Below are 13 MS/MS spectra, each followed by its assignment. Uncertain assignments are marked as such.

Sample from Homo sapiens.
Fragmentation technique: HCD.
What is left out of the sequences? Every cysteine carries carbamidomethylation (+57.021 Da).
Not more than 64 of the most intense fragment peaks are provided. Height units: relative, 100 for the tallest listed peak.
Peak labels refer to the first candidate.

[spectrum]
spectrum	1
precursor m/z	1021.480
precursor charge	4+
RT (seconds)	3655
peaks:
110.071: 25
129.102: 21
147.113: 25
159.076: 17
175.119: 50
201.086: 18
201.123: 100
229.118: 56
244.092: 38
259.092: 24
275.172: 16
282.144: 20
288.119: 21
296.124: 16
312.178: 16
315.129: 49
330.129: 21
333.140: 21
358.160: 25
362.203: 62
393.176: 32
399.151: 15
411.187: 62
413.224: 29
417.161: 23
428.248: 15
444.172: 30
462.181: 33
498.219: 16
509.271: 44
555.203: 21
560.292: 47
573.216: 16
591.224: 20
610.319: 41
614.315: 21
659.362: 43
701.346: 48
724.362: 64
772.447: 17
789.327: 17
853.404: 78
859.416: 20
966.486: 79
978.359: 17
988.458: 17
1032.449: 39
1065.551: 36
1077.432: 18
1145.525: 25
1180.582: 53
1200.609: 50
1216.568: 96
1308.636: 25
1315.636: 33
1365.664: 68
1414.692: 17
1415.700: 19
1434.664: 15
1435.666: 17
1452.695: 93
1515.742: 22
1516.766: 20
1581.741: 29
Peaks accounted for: 175.119 is y1, 312.178 is y2, 413.224 is y3, 560.292 is y4, 659.362 is y5, 772.447 is y6, 1200.609 is y10, 1315.636 is y11, 1414.692 is y12, 1515.742 is y13, 229.118 is b2, 358.160 is b3, 789.327 is b8, 1032.449 is b10, 1145.525 is b11, 1216.568 is b12, 498.219 is b5-H2O, 853.404 is b17-H2O 2+, 201.123 is a2, 282.144 is int(PPS), 288.119 is int(ESA), 411.187 is int(PPSE), 428.248 is int(KDLA), 110.071 is imm(H), 1415.700 is y12 13C
Proposed sequence: DLESASGEKDLAPPSEPSESFQEHTVDGENQIVFTHR
Match confidence: highly likely, 90%
Probable co-eluting peptide: SSSAEESGQDVLENTFSQK (2+), giving 147.113 is y1, 275.172 is y2, 333.140 is b4, 362.203 is y3, 462.181 is b5, 509.271 is y4, 591.224 is b6, 610.319 is y5, 724.362 is y6, 966.486 is y8, 978.359 is b10, 1065.551 is y9, 1077.432 is b11, 1180.582 is y10, 1308.636 is y11, 1365.664 is y12, 1452.695 is y13, 1581.741 is y14

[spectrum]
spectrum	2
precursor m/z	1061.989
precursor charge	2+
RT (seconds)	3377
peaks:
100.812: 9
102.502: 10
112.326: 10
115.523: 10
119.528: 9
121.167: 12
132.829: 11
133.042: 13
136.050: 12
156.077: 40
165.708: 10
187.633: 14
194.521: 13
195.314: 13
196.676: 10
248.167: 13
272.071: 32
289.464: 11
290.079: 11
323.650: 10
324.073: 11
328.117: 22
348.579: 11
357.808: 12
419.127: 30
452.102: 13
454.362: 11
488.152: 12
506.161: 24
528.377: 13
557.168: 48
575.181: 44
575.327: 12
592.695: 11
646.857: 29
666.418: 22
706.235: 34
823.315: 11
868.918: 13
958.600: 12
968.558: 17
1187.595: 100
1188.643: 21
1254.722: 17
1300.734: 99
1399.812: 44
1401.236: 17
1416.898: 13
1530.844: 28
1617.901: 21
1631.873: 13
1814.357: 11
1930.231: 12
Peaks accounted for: 156.077 is y1, 666.418 is y6, 1187.595 is y10, 290.079 is b2, 419.127 is b3, 506.161 is b4, 823.315 is b7, 272.071 is b2-H2O, 488.152 is b4-H2O, 575.181 is b5-H2O, 133.042 is imm(C(cam))
Proposed sequence: (+42.01)-SCESSMVLGYWDIRGLAH
Match confidence: highly likely, 90%

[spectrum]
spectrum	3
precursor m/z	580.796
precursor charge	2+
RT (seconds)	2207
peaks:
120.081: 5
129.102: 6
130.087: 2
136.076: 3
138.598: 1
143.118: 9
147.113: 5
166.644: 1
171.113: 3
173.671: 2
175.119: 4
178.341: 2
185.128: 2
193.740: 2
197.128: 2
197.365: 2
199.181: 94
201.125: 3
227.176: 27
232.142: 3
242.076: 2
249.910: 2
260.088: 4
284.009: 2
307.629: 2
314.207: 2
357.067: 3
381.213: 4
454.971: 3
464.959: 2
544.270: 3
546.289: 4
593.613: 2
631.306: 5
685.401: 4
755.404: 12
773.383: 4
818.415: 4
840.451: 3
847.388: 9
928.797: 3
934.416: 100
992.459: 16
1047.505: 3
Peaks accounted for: 175.119 is y1, 232.142 is y2
Proposed sequence: (+42.01)-PSSSESRRGR
Match confidence: about even, 55%

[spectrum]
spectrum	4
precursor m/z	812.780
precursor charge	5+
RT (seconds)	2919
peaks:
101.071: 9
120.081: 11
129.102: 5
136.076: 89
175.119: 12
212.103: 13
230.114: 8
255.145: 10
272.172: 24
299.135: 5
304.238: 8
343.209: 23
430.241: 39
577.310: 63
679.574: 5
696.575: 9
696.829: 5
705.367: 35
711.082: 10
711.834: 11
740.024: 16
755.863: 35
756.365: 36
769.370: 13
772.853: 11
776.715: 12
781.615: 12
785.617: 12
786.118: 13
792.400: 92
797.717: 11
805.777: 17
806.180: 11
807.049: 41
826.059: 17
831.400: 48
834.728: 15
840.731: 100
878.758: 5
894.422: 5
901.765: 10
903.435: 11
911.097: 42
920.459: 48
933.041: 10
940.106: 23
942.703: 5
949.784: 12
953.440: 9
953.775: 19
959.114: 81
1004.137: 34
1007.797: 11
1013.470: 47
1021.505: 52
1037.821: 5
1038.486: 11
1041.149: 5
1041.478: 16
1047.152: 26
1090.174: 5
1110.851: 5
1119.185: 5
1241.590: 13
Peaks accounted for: 175.119 is y1, 272.172 is y2, 343.209 is y3, 430.241 is y4, 577.310 is y5, 705.367 is y6, 792.400 is y7, 920.459 is y8, 1021.505 is y9, 1241.590 is y11, 255.145 is y2-NH3, 903.435 is y8-NH3, 212.103 is int(PN), 230.114 is int(TQ), 299.135 is int(PNS), 101.071 is imm(Q), 120.081 is imm(F), 136.076 is imm(Y)
Proposed sequence: (+43.01)-GYRGPANGFRGGYDGYRPSFSNTPNSGYTQSQFSAPR
Match confidence: highly likely, 90%

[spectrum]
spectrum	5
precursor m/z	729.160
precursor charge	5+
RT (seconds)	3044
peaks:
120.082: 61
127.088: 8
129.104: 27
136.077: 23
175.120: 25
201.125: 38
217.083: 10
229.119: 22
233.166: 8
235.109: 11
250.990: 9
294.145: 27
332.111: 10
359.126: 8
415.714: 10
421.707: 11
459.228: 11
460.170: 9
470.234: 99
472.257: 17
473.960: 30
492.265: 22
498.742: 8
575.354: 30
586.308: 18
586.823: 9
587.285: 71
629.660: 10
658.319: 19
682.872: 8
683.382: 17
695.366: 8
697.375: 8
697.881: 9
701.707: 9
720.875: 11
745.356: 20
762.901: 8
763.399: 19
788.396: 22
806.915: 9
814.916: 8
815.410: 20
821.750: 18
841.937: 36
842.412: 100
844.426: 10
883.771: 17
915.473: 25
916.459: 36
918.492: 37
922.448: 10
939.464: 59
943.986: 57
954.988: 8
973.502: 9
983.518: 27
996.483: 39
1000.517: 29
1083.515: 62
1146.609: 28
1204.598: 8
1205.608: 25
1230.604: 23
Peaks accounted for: 175.120 is y1, 587.285 is y5, 294.145 is y5 2+, 658.319 is y6, 745.356 is y7, 842.412 is y8, 421.707 is y8 2+, 939.464 is y9, 470.234 is y9 2+, 996.483 is y10, 498.742 is y10 2+, 1083.515 is y11, 697.375 is b12 2+, 762.901 is b13 2+, 841.937 is b15 2+, 915.473 is b16 2+, 943.986 is b17 2+, 629.660 is b17 3+, 1000.517 is b18 2+, 1230.604 is b22 2+, 922.448 is y9-NH3, 201.125 is int(Q(+0.98)V-CO), 217.083 is int(TD), 229.119 is int(Q(+0.98)V), 332.111 is int(TDD), 120.082 is imm(F), 697.881 is b12 2+ 13C
Proposed sequence: PLKNQDEINKNVMSAFGLTDDQ(+0.98)VSGPPSAPAEDR
Match confidence: more likely than not, 75%
Competing matches: PLKNQDEINKNVMSAFGLTDDQVSGPPSAPAEDR picked at isotope +1 - less likely, 15%

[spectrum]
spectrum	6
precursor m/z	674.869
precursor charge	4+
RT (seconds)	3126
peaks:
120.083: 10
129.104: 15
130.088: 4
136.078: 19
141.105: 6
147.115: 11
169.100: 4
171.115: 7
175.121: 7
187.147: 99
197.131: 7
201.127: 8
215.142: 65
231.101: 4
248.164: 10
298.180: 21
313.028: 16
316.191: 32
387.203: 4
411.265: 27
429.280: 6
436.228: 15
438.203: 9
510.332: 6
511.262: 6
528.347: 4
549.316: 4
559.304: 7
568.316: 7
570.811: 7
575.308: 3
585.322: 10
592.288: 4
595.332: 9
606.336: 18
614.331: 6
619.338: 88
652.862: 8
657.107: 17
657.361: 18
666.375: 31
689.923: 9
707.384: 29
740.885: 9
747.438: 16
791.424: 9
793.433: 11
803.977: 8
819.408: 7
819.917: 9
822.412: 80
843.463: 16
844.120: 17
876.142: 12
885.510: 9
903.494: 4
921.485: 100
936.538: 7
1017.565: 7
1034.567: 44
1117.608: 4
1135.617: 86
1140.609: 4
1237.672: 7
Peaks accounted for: 147.115 is y1, 248.164 is y2, 436.228 is y4, 549.316 is y5, 606.336 is y6, 707.384 is y7, 822.412 is y8, 921.485 is y9, 1034.567 is y10, 1135.617 is y11, 568.316 is y11 2+, 129.104 is y1-H2O, 130.088 is y1-NH3, 1117.608 is y11-H2O, 559.304 is y11-H2O 2+, 666.375 is y13-H2O 2+, 298.180 is int(TLT-H2O), 316.191 is int(TLT), 387.203 is int(ERT), 429.280 is int(TLTL)
Proposed sequence: (+43.01)-KIDIIPNPQERTLTLVDTGIGMTK
Match confidence: highly likely, 90%

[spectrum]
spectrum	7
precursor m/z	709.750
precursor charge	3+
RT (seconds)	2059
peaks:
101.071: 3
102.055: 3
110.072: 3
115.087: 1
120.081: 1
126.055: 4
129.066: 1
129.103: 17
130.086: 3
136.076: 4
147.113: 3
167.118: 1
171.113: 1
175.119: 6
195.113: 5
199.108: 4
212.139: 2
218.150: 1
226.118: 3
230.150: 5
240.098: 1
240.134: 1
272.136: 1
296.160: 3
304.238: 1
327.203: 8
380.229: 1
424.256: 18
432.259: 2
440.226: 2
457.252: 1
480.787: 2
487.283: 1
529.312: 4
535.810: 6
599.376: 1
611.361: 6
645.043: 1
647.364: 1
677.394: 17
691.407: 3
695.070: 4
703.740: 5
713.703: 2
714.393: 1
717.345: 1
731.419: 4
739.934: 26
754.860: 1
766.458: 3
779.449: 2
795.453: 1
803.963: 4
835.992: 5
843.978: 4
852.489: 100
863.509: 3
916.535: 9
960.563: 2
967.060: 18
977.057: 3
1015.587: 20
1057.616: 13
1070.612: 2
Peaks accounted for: 175.119 is y1, 457.252 is y4, 766.458 is y7, 863.509 is y8, 432.259 is y8 2+, 960.563 is y9, 480.787 is y9 2+, 1057.616 is y10, 529.312 is y10 2+, 691.407 is y13 2+, 739.934 is y14 2+, 803.963 is y15 2+, 852.489 is y16 2+, 916.535 is y17 2+, 611.361 is y17 3+, 967.060 is y18 2+, 645.043 is y18 3+, 1015.587 is y19 2+, 677.394 is y19 3+, 195.113 is b2, 296.160 is b3, 424.256 is b4, 1070.612 is b10, 535.810 is b10 2+, 779.449 is b15 2+, 835.992 is b16 2+, 977.057 is b19 2+, 272.136 is y2-NH3, 440.226 is y4-NH3, 731.419 is y14-NH3 2+, 795.453 is y15-NH3 2+, 843.978 is y16-NH3 2+, 167.118 is a2, 703.740 is precursor-H2O 3+, 171.113 is int(PT-CO), 199.108 is int(PT), 212.139 is int(TK-H2O), 226.118 is int(PQ), 230.150 is int(TK), 327.203 is int(PTK), 647.364 is int(PQPPAR), 101.071 is imm(Q)
Proposed sequence: PPTKPQPPARPPPPVLPANR
Match confidence: almost certain, 99%

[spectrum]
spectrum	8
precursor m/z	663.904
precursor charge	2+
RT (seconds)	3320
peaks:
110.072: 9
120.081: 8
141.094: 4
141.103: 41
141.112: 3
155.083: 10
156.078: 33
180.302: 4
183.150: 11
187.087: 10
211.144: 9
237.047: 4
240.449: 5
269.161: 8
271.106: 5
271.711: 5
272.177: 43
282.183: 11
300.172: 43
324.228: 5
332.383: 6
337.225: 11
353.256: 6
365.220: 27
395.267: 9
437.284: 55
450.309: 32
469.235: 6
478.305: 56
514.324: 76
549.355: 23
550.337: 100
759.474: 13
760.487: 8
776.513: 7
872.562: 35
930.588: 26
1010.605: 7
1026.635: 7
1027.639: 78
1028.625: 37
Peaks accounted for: 156.078 is y1, 269.161 is y2, 550.337 is y5, 776.513 is y7, 437.284 is y8 2+, 930.588 is y9, 1027.639 is y10, 514.324 is y10 2+, 300.172 is b2, 759.474 is b7-H2O, 272.177 is a2, 155.083 is int(PG), 183.150 is int(PL-CO), 211.144 is int(PL), 282.183 is int(LPA), 324.228 is int(PLL), 365.220 is int(PGPL), 395.267 is int(LLPA), 478.305 is int(PGPLL), 110.072 is imm(H)
Proposed sequence: LWPGPLLPALLH
Match confidence: almost certain, 99%

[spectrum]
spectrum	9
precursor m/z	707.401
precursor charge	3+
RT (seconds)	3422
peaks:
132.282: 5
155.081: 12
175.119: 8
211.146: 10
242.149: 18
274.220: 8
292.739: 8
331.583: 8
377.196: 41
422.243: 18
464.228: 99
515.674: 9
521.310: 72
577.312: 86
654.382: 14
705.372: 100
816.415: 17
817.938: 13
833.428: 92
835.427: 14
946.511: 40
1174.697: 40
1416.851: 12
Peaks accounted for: 175.119 is y1, 377.196 is y3, 464.228 is y4, 577.312 is y5, 705.372 is y6, 833.428 is y7, 946.511 is y8, 155.081 is b2, 422.243 is b5, 521.310 is b6, 1174.697 is b12, 211.146 is int(PL), 242.149 is int(LQ)
Proposed sequence: PGPGLVKDSPLLLQQISAMR
Match confidence: almost certain, 99%

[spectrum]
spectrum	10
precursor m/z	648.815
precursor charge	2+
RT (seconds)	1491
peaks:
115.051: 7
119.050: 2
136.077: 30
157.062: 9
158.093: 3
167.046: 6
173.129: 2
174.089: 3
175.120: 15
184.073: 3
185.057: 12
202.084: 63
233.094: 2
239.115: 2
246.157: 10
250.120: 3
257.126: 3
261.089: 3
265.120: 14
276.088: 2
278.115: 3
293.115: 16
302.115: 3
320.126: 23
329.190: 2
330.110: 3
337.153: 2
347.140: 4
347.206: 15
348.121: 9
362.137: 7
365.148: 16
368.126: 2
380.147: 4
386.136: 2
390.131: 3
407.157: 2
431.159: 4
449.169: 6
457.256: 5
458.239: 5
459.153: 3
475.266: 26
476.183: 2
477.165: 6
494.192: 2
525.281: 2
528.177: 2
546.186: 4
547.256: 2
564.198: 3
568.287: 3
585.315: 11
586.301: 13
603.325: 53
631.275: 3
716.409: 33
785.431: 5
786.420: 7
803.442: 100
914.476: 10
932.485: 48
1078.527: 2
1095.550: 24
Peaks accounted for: 175.120 is y1, 246.157 is y2, 347.206 is y3, 475.266 is y4, 603.325 is y5, 716.409 is y6, 803.442 is y7, 932.485 is y8, 1095.550 is y9, 202.084 is b2, 365.148 is b3, 494.192 is b4, 158.093 is y1-NH3, 457.256 is y4-H2O, 458.239 is y4-NH3, 585.315 is y5-H2O, 586.301 is y5-NH3, 785.431 is y7-H2O, 786.420 is y7-NH3, 914.476 is y8-H2O, 1078.527 is y9-NH3, 184.073 is b2-H2O, 185.057 is b2-NH3, 347.140 is b3-H2O, 348.121 is b3-NH3, 476.183 is b4-H2O, 477.165 is b4-NH3, 564.198 is b5-NH3, 174.089 is a2, 337.153 is a3, 250.120 is int(NY-CO), 257.126 is int(QQ), 265.120 is int(YE-CO), 278.115 is int(NY), 293.115 is int(YE), 362.137 is int(YES-H2O), 380.147 is int(YES), 407.157 is int(NYE), 136.077 is imm(Y)
Proposed sequence: SNYESIQQTAR
Match confidence: almost certain, 99%

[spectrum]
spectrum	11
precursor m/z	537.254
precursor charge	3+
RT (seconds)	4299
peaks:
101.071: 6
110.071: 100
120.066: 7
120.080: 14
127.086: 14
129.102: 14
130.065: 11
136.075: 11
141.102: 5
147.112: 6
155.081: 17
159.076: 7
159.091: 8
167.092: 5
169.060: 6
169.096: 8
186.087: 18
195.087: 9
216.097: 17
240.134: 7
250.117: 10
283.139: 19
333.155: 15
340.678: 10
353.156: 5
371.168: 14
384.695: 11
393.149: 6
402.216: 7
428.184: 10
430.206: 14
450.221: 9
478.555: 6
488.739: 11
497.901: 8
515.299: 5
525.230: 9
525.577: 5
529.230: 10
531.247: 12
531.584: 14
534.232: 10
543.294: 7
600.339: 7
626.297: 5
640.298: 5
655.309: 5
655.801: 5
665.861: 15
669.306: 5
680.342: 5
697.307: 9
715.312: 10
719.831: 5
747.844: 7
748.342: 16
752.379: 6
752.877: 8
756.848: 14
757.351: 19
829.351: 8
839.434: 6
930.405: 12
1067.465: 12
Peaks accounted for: 120.066 is y1, 371.168 is y4, 186.087 is y4 2+, 428.184 is y5, 529.230 is y6, 715.312 is y7, 829.351 is y8, 930.405 is y9, 1067.465 is y10, 534.232 is y10 2+, 756.848 is y14 2+, 155.081 is b2, 283.139 is b3, 430.206 is b4, 543.294 is b5, 680.342 is b6, 340.678 is b6 2+, 159.076 is y2-H2O, 216.097 is y3-H2O, 353.156 is y4-H2O, 697.307 is y7-H2O, 525.230 is y10-H2O 2+, 655.309 is y12-H2O 2+, 655.801 is y12-NH3 2+, 719.831 is y13-NH3 2+, 747.844 is y14-H2O 2+, 748.342 is y14-NH3 2+, 127.086 is a2, 515.299 is a5, 531.247 is precursor-H2O 3+, 531.584 is precursor-NH3 3+, 167.092 is int(GH-CO), 195.087 is int(GH), 333.155 is int(GQF), 101.071 is imm(Q), 110.071 is imm(H), 120.080 is imm(F), 159.091 is imm(W), 757.351 is y14 2+ 13C
Proposed sequence: PGQFIHTNWTGHGGT
Match confidence: almost certain, 99%

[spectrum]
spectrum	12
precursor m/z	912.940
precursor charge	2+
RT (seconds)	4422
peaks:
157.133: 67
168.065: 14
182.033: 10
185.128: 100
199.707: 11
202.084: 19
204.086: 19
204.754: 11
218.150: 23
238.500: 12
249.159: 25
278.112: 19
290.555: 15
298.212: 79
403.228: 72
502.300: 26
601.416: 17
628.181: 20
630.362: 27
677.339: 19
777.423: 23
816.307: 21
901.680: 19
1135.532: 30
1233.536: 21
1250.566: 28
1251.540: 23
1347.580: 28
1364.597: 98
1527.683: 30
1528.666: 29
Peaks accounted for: 218.150 is y2, 403.228 is y4, 502.300 is y5, 630.362 is y6, 777.423 is y7, 1135.532 is y10, 1250.566 is y11, 1364.597 is y12, 1527.683 is y13, 185.128 is b2, 298.212 is b3, 1233.536 is y11-NH3, 1347.580 is y12-NH3, 157.133 is a2, 278.112 is int(YN)
Proposed sequence: AIIYNN(+0.98)NEDFQVGQAK
Match confidence: highly likely, 90%
Competing matches: AIIYNNN(+0.98)EDFQVGQAK - less likely, 10%
The doubt is over which residue is modified.

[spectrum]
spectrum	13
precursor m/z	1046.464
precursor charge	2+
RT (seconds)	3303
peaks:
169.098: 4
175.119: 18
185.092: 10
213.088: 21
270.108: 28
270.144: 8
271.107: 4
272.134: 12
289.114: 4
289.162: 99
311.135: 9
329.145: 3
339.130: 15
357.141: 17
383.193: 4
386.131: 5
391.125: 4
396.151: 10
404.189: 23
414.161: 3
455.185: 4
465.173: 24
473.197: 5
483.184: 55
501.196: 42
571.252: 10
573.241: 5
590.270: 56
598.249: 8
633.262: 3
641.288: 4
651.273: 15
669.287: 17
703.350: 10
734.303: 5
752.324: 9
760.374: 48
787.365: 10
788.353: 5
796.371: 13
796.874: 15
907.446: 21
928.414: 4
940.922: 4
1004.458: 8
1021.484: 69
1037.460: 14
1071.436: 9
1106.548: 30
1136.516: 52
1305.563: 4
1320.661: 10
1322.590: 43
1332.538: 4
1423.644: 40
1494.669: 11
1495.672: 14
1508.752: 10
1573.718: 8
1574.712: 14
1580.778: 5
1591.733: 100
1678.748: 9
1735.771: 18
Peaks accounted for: 175.119 is y1, 289.162 is y2, 404.189 is y3, 590.270 is y4, 703.350 is y5, 760.374 is y6, 907.446 is y7, 1021.484 is y8, 1136.516 is y9, 1322.590 is y10, 1423.644 is y11, 1494.669 is y12, 1591.733 is y13, 796.371 is y13 2+, 1678.748 is y14, 1735.771 is y15, 213.088 is b2, 270.108 is b3, 357.141 is b4, 414.161 is b5, 501.196 is b6, 598.249 is b7, 669.287 is b8, 1071.436 is b11, 1332.538 is b13, 272.134 is y2-NH3, 573.241 is y4-NH3, 1004.458 is y8-NH3, 1305.563 is y10-NH3, 1573.718 is y13-H2O, 1574.712 is y13-NH3, 787.365 is y13-H2O 2+, 339.130 is b4-H2O, 396.151 is b5-H2O, 483.184 is b6-H2O, 651.273 is b8-H2O, 752.324 is b9-H2O, 185.092 is a2, 329.145 is a4, 473.197 is a6, 641.288 is a8, 1037.460 is precursor-H2O 2+, 169.098 is int(PA), 270.144 is int(PAT), 289.114 is int(GSGS), 571.252 is int(PATWD), 796.874 is y13 2+ 13C, 1495.672 is y12 13C
Proposed sequence: PDGSGSPATWDNFGIWDNR
Match confidence: almost certain, 99%